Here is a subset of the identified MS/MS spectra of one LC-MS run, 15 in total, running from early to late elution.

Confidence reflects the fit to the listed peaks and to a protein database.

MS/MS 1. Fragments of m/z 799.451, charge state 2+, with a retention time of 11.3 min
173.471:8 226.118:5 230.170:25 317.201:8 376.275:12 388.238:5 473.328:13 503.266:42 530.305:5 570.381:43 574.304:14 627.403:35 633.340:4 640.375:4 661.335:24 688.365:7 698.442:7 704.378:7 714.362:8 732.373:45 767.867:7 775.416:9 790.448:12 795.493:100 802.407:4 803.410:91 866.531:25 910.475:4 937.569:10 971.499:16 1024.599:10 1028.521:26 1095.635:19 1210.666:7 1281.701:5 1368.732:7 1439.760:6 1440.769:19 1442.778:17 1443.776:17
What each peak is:
* 376.275 = y1 +K[TMT6plex]
* 473.328 = y2 +P
* 570.381 = y3 +P
* 627.403 = y4 +G
* 698.442 = y5 +A
* 795.493 = y6 +P
* 866.531 = y7 +A
* 937.569 = y8 +A
* 1024.599 = y9 +S
* 1095.635 = y10 +A
* 1210.666 = y11 +D
* 1281.701 = y12 +A
* 317.201 = b1 +[TMT6plex]-S
* 388.238 = b2 +A
* 503.266 = b3 +D
* 574.304 = b4 +A
* 661.335 = b5 +S
* 732.373 = b6 +A
* 803.410 = b7 +A
* 971.499 = b9 +PA
* 1028.521 = b10 +G
* 714.362 = b6-H2O
* 633.340 = a5
* 704.378 = a6
* 775.416 = a7
* 790.448 = prec-H2O²⁺
* 226.118 = internal PAG
* 230.170 = cleaved tag
Possible identities:
  [TMT6plex]-SADASAAPAGPPK[TMT6plex] - firm
Formula: C64[13C]8H118N16[15N]2O22
Monoisotopic mass: 1596.8877 Da

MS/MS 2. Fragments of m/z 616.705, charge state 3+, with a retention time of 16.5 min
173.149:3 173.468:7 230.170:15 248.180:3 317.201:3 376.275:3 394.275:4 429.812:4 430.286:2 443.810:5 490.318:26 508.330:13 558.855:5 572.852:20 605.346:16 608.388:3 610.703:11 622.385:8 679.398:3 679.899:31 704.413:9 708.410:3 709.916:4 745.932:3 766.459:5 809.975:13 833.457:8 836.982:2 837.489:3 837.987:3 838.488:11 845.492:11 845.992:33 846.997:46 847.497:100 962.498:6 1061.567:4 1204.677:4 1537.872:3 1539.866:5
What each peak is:
* 376.275 = y1 +K[TMT6plex]
* 490.318 = y3 +GG
* 605.346 = y4 +D
* 704.413 = y5 +V
* 833.457 = y6 +E
* 962.498 = y7 +E
* 1061.567 = y8 +V
* 709.916 = y9²⁺ +K[TMT6plex]
* 766.459 = y10²⁺ +L
* 317.201 = b1 +[TMT6plex]-S
* 430.286 = b2 +L
* 394.275 = b3²⁺ +K[TMT6plex]
* 443.810 = b4²⁺ +V
* 508.330 = b5²⁺ +E
* 572.852 = b6²⁺ +E
* 622.385 = b7²⁺ +V
* 679.899 = b8²⁺ +D
* 708.410 = b9²⁺ +G
* 610.703 = prec-H2O³⁺
* 230.170 = cleaved tag
Possible identities:
  [TMT6plex]-SLK[TMT6plex]VEEVDGGK[TMT6plex] - firm
Formula: C73[13C]12H145N16[15N]3O25
Monoisotopic mass: 1847.0973 Da

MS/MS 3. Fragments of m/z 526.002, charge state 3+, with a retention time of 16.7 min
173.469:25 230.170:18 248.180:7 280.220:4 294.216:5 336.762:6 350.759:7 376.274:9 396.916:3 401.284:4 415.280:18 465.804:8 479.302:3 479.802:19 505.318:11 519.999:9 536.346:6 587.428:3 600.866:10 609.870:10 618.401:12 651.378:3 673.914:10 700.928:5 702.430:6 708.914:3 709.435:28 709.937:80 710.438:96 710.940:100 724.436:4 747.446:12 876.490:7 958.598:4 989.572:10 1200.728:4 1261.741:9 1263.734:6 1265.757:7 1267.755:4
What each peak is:
* 376.274 = y1 +K[TMT6plex]
* 505.318 = y2 +E
* 618.401 = y3 +I
* 747.446 = y4 +E
* 876.490 = y5 +E
* 989.572 = y6 +L
* 587.428 = b1 +[TMT6plex]-K[TMT6plex]
* 294.216 = b1²⁺
* 350.759 = b2²⁺ +L
* 415.280 = b3²⁺ +E
* 958.598 = b4 +E
* 479.802 = b4²⁺
* 536.346 = b5²⁺ +I
* 1200.728 = b6 +E
* 600.866 = b6²⁺
* 519.999 = prec-H2O³⁺
* 230.170 = cleaved tag
Possible identities:
  [TMT6plex]-K[TMT6plex]LEEIEK[TMT6plex] - good
  [TMT6plex]-K[TMT6plex]IEELEK[TMT6plex] - speculative
These differ only by I and L, which have the same mass.
Formula: C63[13C]12H129N12[15N]3O20
Monoisotopic mass: 1574.9852 Da

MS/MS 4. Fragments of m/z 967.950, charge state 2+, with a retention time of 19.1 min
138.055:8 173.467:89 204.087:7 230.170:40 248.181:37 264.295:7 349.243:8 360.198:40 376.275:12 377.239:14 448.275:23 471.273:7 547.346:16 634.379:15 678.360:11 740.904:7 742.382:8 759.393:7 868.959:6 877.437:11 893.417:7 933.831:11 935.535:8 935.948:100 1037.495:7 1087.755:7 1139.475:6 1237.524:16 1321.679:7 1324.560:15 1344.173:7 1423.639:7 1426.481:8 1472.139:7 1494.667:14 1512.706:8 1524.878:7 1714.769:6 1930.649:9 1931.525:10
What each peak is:
* 360.198 = y4
* 377.239 = b1 +[TMT6plex]-F
* 448.275 = b2 +A
* 547.346 = b3 +V
* 634.379 = b4 +S
* 1237.524 = y12-CH4SO
* 1324.560 = y13-CH4SO
* 1494.667 = y15-CH4SO
* 349.243 = a1
* 935.948 = prec-CH4SO²⁺
* 230.170 = cleaved tag
Possible identities:
  [TMT6plex]-FAVSPM[Oxidation]C[Carbamidomethyl]TYSADGAGR - good
Formula: C79[13C]4H128N21[15N]O27S2
Monoisotopic mass: 1933.8865 Da

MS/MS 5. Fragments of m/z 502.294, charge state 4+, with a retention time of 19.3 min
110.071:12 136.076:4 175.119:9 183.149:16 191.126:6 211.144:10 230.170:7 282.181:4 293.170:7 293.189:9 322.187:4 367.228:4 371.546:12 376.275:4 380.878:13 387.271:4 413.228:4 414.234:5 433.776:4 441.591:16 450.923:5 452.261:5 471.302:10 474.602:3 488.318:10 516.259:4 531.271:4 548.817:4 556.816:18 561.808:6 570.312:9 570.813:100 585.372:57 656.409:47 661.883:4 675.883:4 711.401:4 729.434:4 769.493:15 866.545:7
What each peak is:
* 175.119 = y1 +R
* 387.271 = y3 +IV
* 488.318 = y4 +T
* 585.372 = y5 +P
* 293.189 = y5²⁺
* 656.409 = y6 +A
* 769.493 = y7 +L
* 866.545 = y8 +P
* 433.776 = y8²⁺
* 531.271 = b2 +[TMT6plex]-WD
* 570.813 = b5²⁺ +K[TMT6plex]DH
* 380.878 = b5³⁺
* 413.228 = b6³⁺ +P
* 675.883 = b7²⁺ +L
* 450.923 = b7³⁺
* 711.401 = b8²⁺ +A
* 474.602 = b8³⁺
* 561.808 = b5-H2O²⁺
* 183.149 = internal PL-CO
* 211.144 = internal PL
* 282.181 = internal PLA
* 110.071 = H immonium
* 230.170 = cleaved tag
Possible identities:
  [TMT6plex]-WDK[TMT6plex]DHPLAPTIVR - firm
Formula: C87[13C]8H150N22[15N]2O23
Monoisotopic mass: 2005.1515 Da

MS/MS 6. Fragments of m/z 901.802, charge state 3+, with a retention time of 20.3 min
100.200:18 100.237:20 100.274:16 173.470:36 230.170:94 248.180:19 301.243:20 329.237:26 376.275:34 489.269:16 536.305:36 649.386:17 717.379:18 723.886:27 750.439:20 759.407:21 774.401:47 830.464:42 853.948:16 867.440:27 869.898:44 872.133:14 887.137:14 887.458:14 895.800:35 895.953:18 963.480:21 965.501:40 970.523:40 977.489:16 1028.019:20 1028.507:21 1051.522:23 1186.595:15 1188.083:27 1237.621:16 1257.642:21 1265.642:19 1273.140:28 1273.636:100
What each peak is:
* 376.275 = y1 +K[TMT6plex]
* 536.305 = y2 +C[Carbamidomethyl]
* 649.386 = y3 +I
* 750.439 = y4 +T
* 970.523 = y6 +GY
* 1186.595 = y8 +SE
* 1257.642 = y9 +A
* 965.501 = y13²⁺
* 1051.522 = y15²⁺ +GD
* 1188.083 = y17²⁺ +C[Carbamidomethyl]L
* 329.237 = b1 +[TMT6plex]-V
* 489.269 = b2 +C[Carbamidomethyl]
* 774.401 = b5 +LGD
* 723.886 = b9²⁺
* 759.407 = b10²⁺ +A
* 867.440 = b12²⁺ +SE
* 895.953 = b13²⁺ +G
* 977.489 = b14²⁺ +Y
* 1028.019 = b15²⁺ +T
* 301.243 = a1
* 895.800 = prec-H2O³⁺
* 230.170 = cleaved tag
Possible identities:
  [TMT6plex]-VC[Carbamidomethyl]LGDEK[TMT6plex]GEASEGYTIC[Carbamidomethyl]K[TMT6plex] - firm
Formula: C107[13C]12H194N25[15N]3O38S2
Monoisotopic mass: 2702.3864 Da

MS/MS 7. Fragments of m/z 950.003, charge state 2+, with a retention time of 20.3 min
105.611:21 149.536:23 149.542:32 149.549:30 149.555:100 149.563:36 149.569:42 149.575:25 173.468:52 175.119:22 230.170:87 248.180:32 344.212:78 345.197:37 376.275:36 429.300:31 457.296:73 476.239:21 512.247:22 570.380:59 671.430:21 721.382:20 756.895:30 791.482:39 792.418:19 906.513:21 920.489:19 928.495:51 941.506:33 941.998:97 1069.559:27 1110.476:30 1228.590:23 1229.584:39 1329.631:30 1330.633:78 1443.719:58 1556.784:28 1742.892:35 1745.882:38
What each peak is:
* 175.119 = y1 +R
* 1228.590 = y12
* 1329.631 = y13 +T
* 344.212 = b1 +[TMT6plex]-N
* 457.296 = b2 +L
* 570.380 = b3 +L
* 671.430 = b4 +T
* 429.300 = a2
* 230.170 = cleaved tag
Possible identities:
  [TMT6plex]-NLLTC[Carbamidomethyl]ATQTAHAAAAR - good
Formula: C76[13C]4H136N25[15N]O25S
Monoisotopic mass: 1897.9995 Da

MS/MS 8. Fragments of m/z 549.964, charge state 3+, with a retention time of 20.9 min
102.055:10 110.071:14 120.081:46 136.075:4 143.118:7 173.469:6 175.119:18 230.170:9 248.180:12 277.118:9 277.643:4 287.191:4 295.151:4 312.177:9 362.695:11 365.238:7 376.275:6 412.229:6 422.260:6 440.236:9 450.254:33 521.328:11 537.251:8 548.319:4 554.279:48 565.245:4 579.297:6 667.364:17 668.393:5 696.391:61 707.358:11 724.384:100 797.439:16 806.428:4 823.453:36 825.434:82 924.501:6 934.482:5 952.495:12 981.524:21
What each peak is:
* 175.119 = y1 +R
* 312.177 = y2 +H
* 440.236 = y3 +Q
* 554.279 = y4 +N
* 277.643 = y4²⁺
* 667.364 = y5 +I
* 724.384 = y6 +G
* 362.695 = y6²⁺
* 823.453 = y7 +V
* 412.229 = y7²⁺
* 952.495 = y8 +E
* 287.191 = b1 +[TMT6plex]-G
* 450.254 = b2 +Y
* 696.391 = b4 +VF
* 825.434 = b5 +E
* 924.501 = b6 +V
* 981.524 = b7 +G
* 295.151 = y2-NH3
* 537.251 = y4-NH3
* 707.358 = y6-NH3
* 806.428 = y7-NH3
* 934.482 = y8-H2O
* 422.260 = a2
* 521.328 = a3
* 668.393 = a4
* 797.439 = a5
* 277.118 = internal FE
* 102.055 = E immonium
* 110.071 = H immonium
* 120.081 = F immonium
* 136.075 = Y immonium
* 230.170 = cleaved tag
Possible identities:
  [TMT6plex]-GYVFEVGINQHR - firm
Formula: C72[13C]4H115N20[15N]O20
Monoisotopic mass: 1646.8732 Da

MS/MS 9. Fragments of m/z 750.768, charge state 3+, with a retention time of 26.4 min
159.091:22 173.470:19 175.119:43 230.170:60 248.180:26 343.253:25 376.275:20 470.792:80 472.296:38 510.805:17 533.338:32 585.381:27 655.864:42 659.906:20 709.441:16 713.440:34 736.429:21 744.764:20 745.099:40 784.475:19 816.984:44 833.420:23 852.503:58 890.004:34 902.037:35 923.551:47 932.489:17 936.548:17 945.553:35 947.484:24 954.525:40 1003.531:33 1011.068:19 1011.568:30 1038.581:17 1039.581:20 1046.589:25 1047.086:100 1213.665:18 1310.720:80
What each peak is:
* 175.119 = y1 +R
* 833.420 = y7
* 932.489 = y8 +V
* 1003.531 = y9 +A
* 1213.665 = y11 +PI
* 1310.720 = y12 +P
* 655.864 = y12²⁺
* 890.004 = y16²⁺
* 954.525 = y17²⁺ +E
* 343.253 = b1 +[TMT6plex]-L
* 472.296 = b2 +E
* 585.381 = b3 +I
* 713.440 = b4 +Q
* 784.475 = b5 +A
* 470.792 = b6²⁺ +R
* 659.906 = b10²⁺
* 709.441 = b11²⁺ +V
* 816.984 = b13²⁺ +TN
* 852.503 = b14²⁺ +A
* 902.037 = b15²⁺ +V
* 945.553 = b16²⁺ +S
* 923.551 = b6-NH3
* 510.805 = b7-NH3²⁺
* 936.548 = b16-H2O²⁺
* 744.764 = prec-H2O³⁺
* 745.099 = prec-NH3³⁺
* 159.091 = W immonium
* 230.170 = cleaved tag
Possible identities:
  [TMT6plex]-LEIQARPPIAVTNAVSWR - firm
Formula: C99[13C]4H169N28[15N]O27
Monoisotopic mass: 2249.2847 Da

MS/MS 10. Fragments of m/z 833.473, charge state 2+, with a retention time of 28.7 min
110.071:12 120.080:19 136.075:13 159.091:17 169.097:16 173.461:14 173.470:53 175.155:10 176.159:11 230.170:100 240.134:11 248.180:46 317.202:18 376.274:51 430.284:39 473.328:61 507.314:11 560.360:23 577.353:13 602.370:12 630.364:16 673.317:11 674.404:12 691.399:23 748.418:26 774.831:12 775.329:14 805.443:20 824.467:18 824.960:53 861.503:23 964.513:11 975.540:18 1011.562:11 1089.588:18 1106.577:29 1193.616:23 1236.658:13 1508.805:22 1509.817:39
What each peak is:
* 376.274 = y1 +K[TMT6plex]
* 473.328 = y2 +P
* 560.360 = y3 +S
* 674.404 = y4 +N
* 805.443 = y5 +M
* 975.540 = y7 +GL
* 1089.588 = y8 +N
* 1236.658 = y9 +F
* 317.202 = b1 +[TMT6plex]-S
* 430.284 = b2 +L
* 577.353 = b3 +F
* 691.399 = b4 +N
* 748.418 = b5 +G
* 861.503 = b6 +L
* 1106.577 = b8 +MN
* 1193.616 = b9 +S
* 824.467 = prec-H2O²⁺
* 824.960 = prec-NH3²⁺
* 120.080 = F immonium
* 230.170 = cleaved tag
Possible identities:
  [TMT6plex]-SLFNGLMNSPK[TMT6plex] - firm
Formula: C69[13C]8H126N16[15N]2O20S
Monoisotopic mass: 1664.9326 Da

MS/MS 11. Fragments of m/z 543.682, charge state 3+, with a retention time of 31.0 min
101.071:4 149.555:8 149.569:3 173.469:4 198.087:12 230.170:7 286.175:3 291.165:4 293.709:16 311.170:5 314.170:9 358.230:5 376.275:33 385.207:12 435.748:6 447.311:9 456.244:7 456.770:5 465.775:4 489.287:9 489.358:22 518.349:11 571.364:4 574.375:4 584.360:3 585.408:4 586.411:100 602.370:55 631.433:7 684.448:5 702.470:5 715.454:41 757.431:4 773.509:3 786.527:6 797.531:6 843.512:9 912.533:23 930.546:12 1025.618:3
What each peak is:
* 376.275 = y1 +K[TMT6plex]
* 489.358 = y2 +L
* 586.411 = y3 +P
* 293.709 = y3²⁺
* 786.527 = y5 +SL
* 489.287 = b3 +[TMT6plex]-ATS
* 602.370 = b4 +L
* 715.454 = b5 +L
* 843.512 = b6 +Q
* 930.546 = b7 +S
* 584.360 = b4-H2O
* 912.533 = b7-H2O
* 1025.618 = b8-H2O
* 574.375 = a4
* 101.071 = Q immonium
* 230.170 = cleaved tag
Possible identities:
  [TMT6plex]-ATSLLQSLPLK[TMT6plex] - firm
Formula: C69[13C]8H135N15[15N]2O20
Monoisotopic mass: 1628.0278 Da

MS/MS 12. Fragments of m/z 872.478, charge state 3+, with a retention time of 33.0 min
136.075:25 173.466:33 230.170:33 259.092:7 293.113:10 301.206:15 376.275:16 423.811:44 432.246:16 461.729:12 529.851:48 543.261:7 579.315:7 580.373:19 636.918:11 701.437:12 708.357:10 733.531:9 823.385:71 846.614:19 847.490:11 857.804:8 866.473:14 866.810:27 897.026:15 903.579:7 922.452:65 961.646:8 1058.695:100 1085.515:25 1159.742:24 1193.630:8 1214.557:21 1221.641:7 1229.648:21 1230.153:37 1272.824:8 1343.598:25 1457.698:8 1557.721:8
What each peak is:
* 376.275 = y1 +K[TMT6plex]
* 733.531 = y2 +K[TMT6plex]
* 846.614 = y3 +L
* 423.811 = y3²⁺
* 961.646 = y4 +D
* 1058.695 = y5 +P
* 529.851 = y5²⁺
* 1159.742 = y6 +T
* 580.373 = y6²⁺
* 1272.824 = y7 +L
* 636.918 = y7²⁺
* 701.437 = y8²⁺ +E
* 847.490 = y10²⁺ +YE
* 897.026 = y11²⁺ +V
* 301.206 = b1 +[TMT6plex]-A
* 432.246 = b2 +M
* 579.315 = b3 +F
* 708.357 = b4 +E
* 823.385 = b5 +D
* 922.452 = b6 +V
* 1085.515 = b7 +Y
* 1214.557 = b8 +E
* 1343.598 = b9 +E
* 1557.721 = b11 +LT
* 866.473 = prec-H2O³⁺
* 866.810 = prec-NH3³⁺
* 259.092 = internal EE
* 293.113 = internal YE
* 136.075 = Y immonium
* 230.170 = cleaved tag
Possible identities:
  [TMT6plex]-AMFEDVYEELTPDLK[TMT6plex]K[TMT6plex] - firm
Formula: C111[13C]12H194N21[15N]3O35S
Monoisotopic mass: 2614.4173 Da

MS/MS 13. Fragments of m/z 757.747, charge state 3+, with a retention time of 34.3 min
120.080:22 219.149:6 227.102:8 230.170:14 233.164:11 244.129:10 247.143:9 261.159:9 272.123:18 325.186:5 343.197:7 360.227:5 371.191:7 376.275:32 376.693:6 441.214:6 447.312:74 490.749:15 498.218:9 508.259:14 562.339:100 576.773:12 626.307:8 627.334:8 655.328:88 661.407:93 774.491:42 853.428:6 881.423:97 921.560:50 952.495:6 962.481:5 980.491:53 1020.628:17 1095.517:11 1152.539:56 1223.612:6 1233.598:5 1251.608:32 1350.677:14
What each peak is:
* 376.275 = y1 +K[TMT6plex]
* 447.312 = y2 +A
* 562.339 = y3 +D
* 661.407 = y4 +V
* 774.491 = y5 +L
* 921.560 = y6 +F
* 1020.628 = y7 +V
* 508.259 = b2 +[TMT6plex]-DY
* 655.328 = b3 +F
* 881.423 = b5 +PE
* 980.491 = b6 +V
* 962.481 = b6-H2O
* 1233.598 = b9-NH3
* 627.334 = a3
* 853.428 = a5
* 952.495 = a6
* 219.149 = internal VF-CO
* 227.102 = internal PE
* 233.164 = internal FL-CO
* 247.143 = internal VF
* 261.159 = internal FL
* 360.227 = internal VFL
* 120.080 = F immonium
* 230.170 = cleaved tag
Possible identities:
  [TMT6plex]-DYFPEVNGVVFLVDAK[TMT6plex] via the M+1 peak - good
Formula: C102[13C]8H166N20[15N]2O29
Monoisotopic mass: 2269.2400 Da

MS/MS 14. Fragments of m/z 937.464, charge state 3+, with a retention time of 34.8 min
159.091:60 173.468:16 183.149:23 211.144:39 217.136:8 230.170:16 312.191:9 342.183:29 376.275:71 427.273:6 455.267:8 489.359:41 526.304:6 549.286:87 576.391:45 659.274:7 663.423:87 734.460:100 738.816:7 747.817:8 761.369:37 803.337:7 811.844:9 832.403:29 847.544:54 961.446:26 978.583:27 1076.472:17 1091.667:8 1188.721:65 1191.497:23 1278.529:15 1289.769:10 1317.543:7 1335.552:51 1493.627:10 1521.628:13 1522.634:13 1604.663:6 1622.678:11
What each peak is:
* 376.275 = y1 +K[TMT6plex]
* 489.359 = y2 +I
* 576.391 = y3 +S
* 663.423 = y4 +S
* 734.460 = y5 +A
* 847.544 = y6 +I
* 978.583 = y7 +M
* 1091.667 = y8 +L
* 1188.721 = y9 +P
* 1289.769 = y10 +T
* 549.286 = b3 +[TMT6plex]-GFD
* 761.369 = b5 +PD
* 832.403 = b6 +A
* 961.446 = b7 +E
* 1076.472 = b8 +D
* 1191.497 = b9 +D
* 1278.529 = b10 +S
* 1335.552 = b11 +G
* 1521.628 = b12 +W
* 1622.678 = b13 +T
* 1317.543 = b11-H2O
* 1604.663 = b13-H2O
* 1493.627 = a12
* 183.149 = internal PL-CO
* 211.144 = internal PL
* 312.191 = internal TPL
* 342.183 = internal PLM
* 455.267 = internal PLMI
* 526.304 = internal PLMIA
* 159.091 = W immonium
* 230.170 = cleaved tag
* 1522.634 = b12 isotope
Possible identities:
  [TMT6plex]-GFDPDAEDDSGWTPLMIASSIK[TMT6plex] - good
Formula: C119[13C]8H194N26[15N]2O41S
Monoisotopic mass: 2809.3886 Da

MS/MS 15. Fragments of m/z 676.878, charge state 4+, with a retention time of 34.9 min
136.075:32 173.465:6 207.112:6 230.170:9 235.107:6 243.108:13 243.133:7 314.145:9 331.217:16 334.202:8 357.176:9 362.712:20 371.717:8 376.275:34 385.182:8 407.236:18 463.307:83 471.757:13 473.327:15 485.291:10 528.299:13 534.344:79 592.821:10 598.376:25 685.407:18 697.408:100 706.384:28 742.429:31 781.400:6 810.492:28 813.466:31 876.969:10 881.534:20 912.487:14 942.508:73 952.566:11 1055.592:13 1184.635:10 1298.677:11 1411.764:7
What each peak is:
* 376.275 = y1 +K[TMT6plex]
* 463.307 = y2 +S
* 534.344 = y3 +A
* 697.408 = y4 +Y
* 810.492 = y5 +I
* 881.534 = y6 +A
* 952.566 = y7 +A
* 331.217 = b1 +[TMT6plex]-T
* 485.291 = b3 +PG
* 598.376 = b4 +L
* 685.407 = b5 +S
* 742.429 = b6 +G
* 813.466 = b7 +A
* 942.508 = b8 +E
* 1055.592 = b9 +L
* 1184.635 = b10 +E
* 1298.677 = b11 +N
* 1411.764 = b12 +I
* 207.112 = internal YA-CO
* 235.107 = internal YA
* 243.108 = internal NQ
* 243.133 = internal EL
* 314.145 = internal NQA
* 357.176 = internal LEN
* 385.182 = internal NQAA
* 136.075 = Y immonium
* 230.170 = cleaved tag
Possible identities:
  [TMT6plex]-TPGLSGAELENIVNQAAIYASK[TMT6plex] - firm
Formula: C114[13C]8H200N28[15N]2O38
Monoisotopic mass: 2703.4849 Da

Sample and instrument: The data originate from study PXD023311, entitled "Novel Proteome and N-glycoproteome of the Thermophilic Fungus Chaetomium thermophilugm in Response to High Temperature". Organism(s): Thermochaetoides thermophila. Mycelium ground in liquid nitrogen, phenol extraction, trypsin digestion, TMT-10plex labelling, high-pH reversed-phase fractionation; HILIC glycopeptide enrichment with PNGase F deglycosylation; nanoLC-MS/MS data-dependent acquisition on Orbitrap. Peptides were produced with trypsin as the protease. Instrument: Q Exactive Plus, HCD.